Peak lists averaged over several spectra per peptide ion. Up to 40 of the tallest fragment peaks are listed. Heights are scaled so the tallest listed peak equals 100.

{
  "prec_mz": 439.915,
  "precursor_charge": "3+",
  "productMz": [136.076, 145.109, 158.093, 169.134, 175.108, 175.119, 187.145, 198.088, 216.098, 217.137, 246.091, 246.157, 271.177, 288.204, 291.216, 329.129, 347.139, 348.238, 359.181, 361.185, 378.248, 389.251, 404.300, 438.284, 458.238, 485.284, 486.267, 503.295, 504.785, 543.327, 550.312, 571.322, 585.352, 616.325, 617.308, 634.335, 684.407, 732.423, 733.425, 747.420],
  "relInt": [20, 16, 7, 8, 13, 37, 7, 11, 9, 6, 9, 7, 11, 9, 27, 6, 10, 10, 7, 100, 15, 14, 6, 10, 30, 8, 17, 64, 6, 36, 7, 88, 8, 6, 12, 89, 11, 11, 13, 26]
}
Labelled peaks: 175.12 is y_1 +R, 288.20 is y_2 +I, 389.25 is y_3 +T, 503.30 is y_4 +N, 634.34 is y_5 +M, 747.42 is y_6 +I, 246.16 is b_1 +(+144.10)-T, 361.19 is b_2 +D, 458.24 is b_3 +P, 571.32 is b_4 +L, 684.41 is b_5 +I, 158.09 is y_1-NH3, 271.18 is y_2-NH3, 485.28 is y_4-H2O, 486.27 is y_4-NH3, 616.33 is y_5-H2O, 617.31 is y_5-NH3, 543.33 is a_4, 198.09 is internal NT-H2O, 216.10 is internal NT, 246.09 is internal MN, 329.13 is internal MNT-H2O, 347.14 is internal MNT, 359.18 is internal IMN, 145.11 is cleaved tag
Match: (+144.10)-TDPLIMNTIR (99%)
Modifications: an iTRAQ 4-plex tag on the N-terminus
Intensity explained: 79%
Bond coverage: 9 of 9
Order not fixed by the main ion series: none

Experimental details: In terms of species, the sample is from Plasmodium falciparum. Fragmentation method: HCD.